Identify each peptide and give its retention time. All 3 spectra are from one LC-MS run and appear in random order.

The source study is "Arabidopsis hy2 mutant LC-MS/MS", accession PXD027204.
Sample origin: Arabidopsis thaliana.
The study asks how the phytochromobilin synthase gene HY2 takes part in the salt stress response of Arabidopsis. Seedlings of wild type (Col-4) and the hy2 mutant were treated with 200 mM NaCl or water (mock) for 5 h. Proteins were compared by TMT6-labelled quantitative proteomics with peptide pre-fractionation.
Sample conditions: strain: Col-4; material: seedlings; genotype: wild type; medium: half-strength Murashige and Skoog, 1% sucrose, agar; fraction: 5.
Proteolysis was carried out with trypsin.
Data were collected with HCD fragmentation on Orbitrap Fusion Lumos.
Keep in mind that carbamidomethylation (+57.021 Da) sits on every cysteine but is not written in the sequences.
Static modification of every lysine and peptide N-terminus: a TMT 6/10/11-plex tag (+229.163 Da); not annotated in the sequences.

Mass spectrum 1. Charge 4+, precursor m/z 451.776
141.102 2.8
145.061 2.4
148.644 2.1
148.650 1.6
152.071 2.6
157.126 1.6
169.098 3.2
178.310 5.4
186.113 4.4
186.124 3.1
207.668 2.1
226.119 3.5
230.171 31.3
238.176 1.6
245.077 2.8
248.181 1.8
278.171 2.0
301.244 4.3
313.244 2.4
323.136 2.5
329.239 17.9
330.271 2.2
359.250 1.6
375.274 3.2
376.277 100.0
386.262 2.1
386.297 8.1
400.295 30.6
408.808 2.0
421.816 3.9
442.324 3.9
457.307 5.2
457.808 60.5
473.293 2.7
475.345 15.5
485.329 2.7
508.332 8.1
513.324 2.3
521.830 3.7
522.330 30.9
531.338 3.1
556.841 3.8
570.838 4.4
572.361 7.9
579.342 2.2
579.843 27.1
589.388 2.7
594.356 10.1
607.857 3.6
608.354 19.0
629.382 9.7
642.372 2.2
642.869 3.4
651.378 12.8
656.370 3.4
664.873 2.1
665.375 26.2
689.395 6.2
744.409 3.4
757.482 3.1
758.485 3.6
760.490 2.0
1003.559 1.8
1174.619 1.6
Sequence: VIKDEN(+0.98)GNVK, 0.98
Labelled peaks:
- cleaved tag, 230.171
- y2^2+, 238.176
- int. DE, 245.077
- a1, 301.244
- b1, 329.239
- y1-17, 359.250
- y1, 376.277
- b3^2+, 400.295
- b2, 442.324
- b4^2+, 457.808
- int. KD, 473.293
- y2, 475.345
- b5-18^2+, 513.324
- b5^2+, 522.330
- b6-18^2+, 570.838
- y3-17, 572.361
- b6^2+, 579.843
- y3, 589.388
- b7^2+, 608.354
- y4-17, 629.382
- b8-18^2+, 656.370
- b8^2+, 665.375
- y5-17, 744.409
Elution time: 36.8 minutes

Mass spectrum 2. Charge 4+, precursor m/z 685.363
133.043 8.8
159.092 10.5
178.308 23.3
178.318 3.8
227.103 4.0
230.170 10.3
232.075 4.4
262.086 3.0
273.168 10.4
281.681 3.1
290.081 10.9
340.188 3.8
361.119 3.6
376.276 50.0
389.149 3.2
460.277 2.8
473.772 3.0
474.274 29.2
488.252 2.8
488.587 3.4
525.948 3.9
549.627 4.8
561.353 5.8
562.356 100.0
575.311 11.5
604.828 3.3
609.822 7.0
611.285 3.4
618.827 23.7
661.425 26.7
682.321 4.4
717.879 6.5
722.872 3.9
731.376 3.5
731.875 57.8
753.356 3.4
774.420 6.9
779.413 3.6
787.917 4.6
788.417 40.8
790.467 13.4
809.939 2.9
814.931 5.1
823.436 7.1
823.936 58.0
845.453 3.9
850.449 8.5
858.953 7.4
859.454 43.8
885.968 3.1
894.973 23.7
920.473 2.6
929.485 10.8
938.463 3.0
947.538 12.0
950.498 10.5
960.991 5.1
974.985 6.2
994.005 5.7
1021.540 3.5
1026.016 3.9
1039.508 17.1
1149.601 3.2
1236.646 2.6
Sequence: EACKW(+15.99)SPELAAACEVWK, 0.90
Labelled peaks:
- C(cam) immonium, 133.043
- W immonium, 159.092
- int. PE, 227.103
- cleaved tag, 230.170
- int. AC, 232.075
- int. CE-28, 262.086
- y2-17^2+, 273.168
- y2^2+, 281.681
- int. CE, 290.081
- int. PEL, 340.188
- int. ACE, 361.119
- y1, 376.276
- int. CEV, 389.149
- b4^2+, 474.274
- y2, 562.356
- b5^2+, 575.311
- b6-18^2+, 609.822
- b6^2+, 618.827
- y3, 661.425
- b8-18^2+, 722.872
- b8^2+, 731.875
- b9-18^2+, 779.413
- b9^2+, 788.417
- y4, 790.467
- b10-18^2+, 814.931
- b10^2+, 823.936
- b11-18^2+, 850.449
- b11^2+, 859.454
- b12-18^2+, 885.968
- b12^2+, 894.973
- b4, 947.538
- y5, 950.498
- b13^2+, 974.985
- y6, 1021.540
- b14^2+, 1039.508
- b6, 1236.646
Elution time: 86.8 minutes

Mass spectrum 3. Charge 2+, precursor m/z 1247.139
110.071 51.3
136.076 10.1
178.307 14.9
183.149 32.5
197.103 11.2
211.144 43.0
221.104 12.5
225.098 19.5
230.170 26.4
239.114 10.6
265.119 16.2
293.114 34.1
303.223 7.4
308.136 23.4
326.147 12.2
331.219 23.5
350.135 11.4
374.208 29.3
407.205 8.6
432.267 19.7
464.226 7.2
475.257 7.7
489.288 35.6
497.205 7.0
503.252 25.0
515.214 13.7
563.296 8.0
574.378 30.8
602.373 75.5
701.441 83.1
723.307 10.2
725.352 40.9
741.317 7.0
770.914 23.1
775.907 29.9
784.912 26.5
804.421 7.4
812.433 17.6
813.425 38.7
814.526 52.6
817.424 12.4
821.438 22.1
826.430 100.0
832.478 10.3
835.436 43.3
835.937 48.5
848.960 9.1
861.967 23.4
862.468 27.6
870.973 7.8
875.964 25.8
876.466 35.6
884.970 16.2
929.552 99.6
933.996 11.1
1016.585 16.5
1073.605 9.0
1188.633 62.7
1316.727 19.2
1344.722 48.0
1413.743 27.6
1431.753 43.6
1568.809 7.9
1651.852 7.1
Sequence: TTGIVLDSGDGVSHTVPIYEGF, 0.99
Labelled peaks:
- H immonium, 110.071
- Y immonium, 136.076
- int. PI-28, 183.149
- int. SH-28, 197.103
- int. PI, 211.144
- int. HT-18, 221.104
- int. SH, 225.098
- cleaved tag, 230.170
- int. HT, 239.114
- int. YE-28, 265.119
- int. YE, 293.114
- a1, 303.223
- int. SHT-18, 308.136
- int. SHT, 326.147
- b1, 331.219
- int. YEG, 350.135
- int. PIY, 374.208
- b2, 432.267
- b3, 489.288
- y4-18, 497.205
- int. PIYE, 503.252
- y4, 515.214
- a4, 574.378
- b4, 602.373
- b5, 701.441
- y6, 725.352
- b14-18^2+, 775.907
- b14^2+, 784.912
- b6, 814.526
- b15-18^2+, 826.430
- b15^2+, 835.436
- b15^2+ isotope, 835.937
- b16-18^2+, 875.964
- b16-18^2+ isotope, 876.466
- b16^2+, 884.970
- b7, 929.552
- b8, 1016.585
- b9, 1073.605
- b10, 1188.633
- a12, 1316.727
- b12, 1344.722
- b13-18, 1413.743
- b13, 1431.753
- b14, 1568.809
- b15-18, 1651.852
Elution time: 94.3 minutes